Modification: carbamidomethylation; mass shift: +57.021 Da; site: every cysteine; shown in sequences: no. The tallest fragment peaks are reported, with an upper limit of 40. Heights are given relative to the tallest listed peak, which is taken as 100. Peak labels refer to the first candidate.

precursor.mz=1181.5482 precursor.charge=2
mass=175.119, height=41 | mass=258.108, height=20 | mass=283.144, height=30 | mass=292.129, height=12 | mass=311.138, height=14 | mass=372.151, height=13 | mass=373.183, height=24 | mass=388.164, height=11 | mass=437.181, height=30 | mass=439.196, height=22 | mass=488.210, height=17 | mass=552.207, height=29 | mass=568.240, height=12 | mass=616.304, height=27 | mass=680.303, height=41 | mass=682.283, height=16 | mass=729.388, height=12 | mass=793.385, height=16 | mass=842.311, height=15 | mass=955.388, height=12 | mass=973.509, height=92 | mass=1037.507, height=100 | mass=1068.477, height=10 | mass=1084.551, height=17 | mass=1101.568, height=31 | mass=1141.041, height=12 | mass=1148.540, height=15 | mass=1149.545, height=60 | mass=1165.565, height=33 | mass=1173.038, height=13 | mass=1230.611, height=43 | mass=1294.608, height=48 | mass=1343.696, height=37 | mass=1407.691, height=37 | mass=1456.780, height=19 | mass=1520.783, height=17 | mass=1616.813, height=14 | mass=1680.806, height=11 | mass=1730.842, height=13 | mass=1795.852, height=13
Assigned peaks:
- y1 +R, 175.119
- y3 +M[Oxidation]D, 437.181
- y4 +D, 552.207
- y5 +K, 680.303
- y6 +I, 793.385
- y8 +PF, 1037.507
- y9 +Q, 1165.565
- y10 +E, 1294.608
- y11 +L, 1407.691
- y12 +L, 1520.783
- y13 +C, 1680.806
- b2 +FY, 311.138
- b3 +Q, 439.196
- b4 +E, 568.240
- b5 +N, 682.283
- b6 +C, 842.311
- b7 +L, 955.388
- b8 +L, 1068.477
- y3-CH4SO, 373.183
- y4-CH4SO, 488.210
- y5-CH4SO, 616.304
- y6-CH4SO, 729.388
- y8-CH4SO, 973.509
- y9-CH4SO, 1101.568
- y9-NH3, 1148.540
- y10-CH4SO, 1230.611
- y11-CH4SO, 1343.696
- y12-CH4SO, 1456.780
- y13-CH4SO, 1616.813
- y14-CH4SO, 1730.842
- a2, 283.144
- prec-CH4SO^2+, 1149.545
- prec-NH3^2+, 1173.038
- int QE, 258.108
- int YQ, 292.129
- int QEN, 372.151
- int NCL, 388.164
Ranking: {"FYQENCLLEQPFIKDM[Oxidation]DR": "high"}
PTMs: oxidation on M16; Calculated monoisotopic mass: 2361.0770 Da; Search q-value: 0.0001; Observed mass: 2361.082 Da

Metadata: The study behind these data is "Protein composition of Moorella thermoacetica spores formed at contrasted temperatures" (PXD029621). Origin (species): Moorella thermoacetica ATCC 39073. The study asks how sporulation temperature affects the structure and protein composition of Moorella thermoacetica spores. Spores were produced at the optimal (55 °C) or low-limit (45 °C) temperature, and total spore protein extracts were compared by label-free shotgun proteomics on three biological replicates per temperature. The sample: strain: ATCC 39073; material: spores; treatment: sporulation at 55 °C; medium: meat liver agar; extract: total spore protein extract. Proteins were cut into peptides with trypsin. The spectra come from Exactive Plus, and fragmentation was by HCD.